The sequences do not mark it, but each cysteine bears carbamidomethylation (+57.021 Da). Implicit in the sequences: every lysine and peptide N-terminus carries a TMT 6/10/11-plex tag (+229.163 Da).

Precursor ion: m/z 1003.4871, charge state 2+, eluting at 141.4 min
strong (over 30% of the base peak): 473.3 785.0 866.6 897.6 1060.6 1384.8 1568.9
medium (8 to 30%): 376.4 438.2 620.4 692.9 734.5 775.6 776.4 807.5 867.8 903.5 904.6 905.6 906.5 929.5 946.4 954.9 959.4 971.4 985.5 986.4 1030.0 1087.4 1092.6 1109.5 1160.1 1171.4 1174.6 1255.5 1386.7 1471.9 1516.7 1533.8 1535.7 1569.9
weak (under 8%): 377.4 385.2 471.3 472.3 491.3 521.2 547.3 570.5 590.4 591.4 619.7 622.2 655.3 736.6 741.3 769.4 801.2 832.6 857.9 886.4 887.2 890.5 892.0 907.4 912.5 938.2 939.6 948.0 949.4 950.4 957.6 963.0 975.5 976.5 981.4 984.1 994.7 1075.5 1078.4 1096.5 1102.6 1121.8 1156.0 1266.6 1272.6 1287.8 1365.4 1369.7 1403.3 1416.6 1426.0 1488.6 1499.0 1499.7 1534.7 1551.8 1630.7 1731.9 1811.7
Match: TMEPEEEVEDDPK
Conf.: good
Alternatives: n/a
Molecular formula: C79[13C]8H138N16[15N]2O33S
Error: -0.3 ppm
Share of listed intensity explained: 17%
Cleavages seen: 6 of 12
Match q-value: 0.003
Organism: Homo sapiens
Identified fragments:
* 376.4 = y1 +K
* 473.3 = y2 +P
* 832.6 = y5 +EDD
* 1060.6 = y7 +EV
* 591.4 = b3 +TME
* 946.4 = b6 +PEE
* 1075.5 = b7 +E
* 1174.6 = b8 +V
* 1533.8 = b11 +EDD
* 1630.7 = b12 +P
* 570.5 = y3-18
* 994.7 = parent-18(2+)
* 377.4 = y1+i
* 1534.7 = b11+i

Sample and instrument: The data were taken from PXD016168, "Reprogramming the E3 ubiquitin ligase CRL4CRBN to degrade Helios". Source species: Homo sapiens. Conditions of this sample: run type: fraction series; strain: Jurkat; material: cells; health: T-cell acute lymphoblastic leukemia cell line; time: 4 hours; tmt channels: vehicle (DMSO) x3, ALV1 1 µM, ALV2 1 µM; fraction: 23. Cleavage enzyme: trypsin. Mass spectrometer Orbitrap Fusion Lumos, fragmentation CID. The fragment scans are low resolution (about ±0.5 m/z).